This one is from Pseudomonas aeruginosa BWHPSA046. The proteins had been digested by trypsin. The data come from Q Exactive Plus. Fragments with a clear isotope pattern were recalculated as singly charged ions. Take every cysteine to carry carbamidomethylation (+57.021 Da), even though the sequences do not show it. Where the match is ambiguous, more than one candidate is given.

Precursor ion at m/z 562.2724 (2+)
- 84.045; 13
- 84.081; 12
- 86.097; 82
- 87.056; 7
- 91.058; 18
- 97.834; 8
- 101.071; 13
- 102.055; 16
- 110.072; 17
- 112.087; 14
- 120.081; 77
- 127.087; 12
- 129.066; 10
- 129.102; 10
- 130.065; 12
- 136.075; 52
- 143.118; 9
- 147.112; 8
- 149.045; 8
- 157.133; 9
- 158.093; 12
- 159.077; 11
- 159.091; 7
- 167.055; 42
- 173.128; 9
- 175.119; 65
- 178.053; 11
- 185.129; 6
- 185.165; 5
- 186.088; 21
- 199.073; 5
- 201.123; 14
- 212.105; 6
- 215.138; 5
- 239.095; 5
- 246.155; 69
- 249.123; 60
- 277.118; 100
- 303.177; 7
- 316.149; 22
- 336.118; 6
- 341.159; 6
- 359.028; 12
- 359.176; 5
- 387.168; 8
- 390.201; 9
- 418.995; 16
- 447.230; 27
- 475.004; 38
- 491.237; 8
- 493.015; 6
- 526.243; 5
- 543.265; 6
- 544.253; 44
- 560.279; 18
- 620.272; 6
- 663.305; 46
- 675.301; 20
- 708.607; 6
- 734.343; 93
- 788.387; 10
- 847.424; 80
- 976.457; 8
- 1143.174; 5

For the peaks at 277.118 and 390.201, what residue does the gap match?
The gap equals 113.083 and corresponds to leucine or isoleucine (L/I), which has a residue mass of 113.084.

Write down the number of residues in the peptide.
10 residues long.

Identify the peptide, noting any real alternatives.
FEIATDSQGR - secure, 98%

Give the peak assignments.
y1 = 175.12, y4 = 447.23, y6 = 663.31, y7 = 734.34, y8 = 847.42, b2 = 277.12, b3 = 390.20, y1-NH3 = 158.09, a2 = 249.12, internal-IA-CO = 157.13, internal-IA = 185.13, internal-QG = 186.09, immonium E-H2O = 84.05, immonium L/I = 86.10, immonium Q = 101.07, immonium E = 102.06, immonium R-NH3 = 112.09, immonium F = 120.08

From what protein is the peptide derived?
FAD-dependent oxidoreductase (gltD, P95457), residues 417 to 426; it is shared, with other genes numbering 4.

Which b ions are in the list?
b2 and b3.

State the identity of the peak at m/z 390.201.
The ion observed at m/z 390.201 is b3. It represents the first 3 residues (FEI), charge 1+.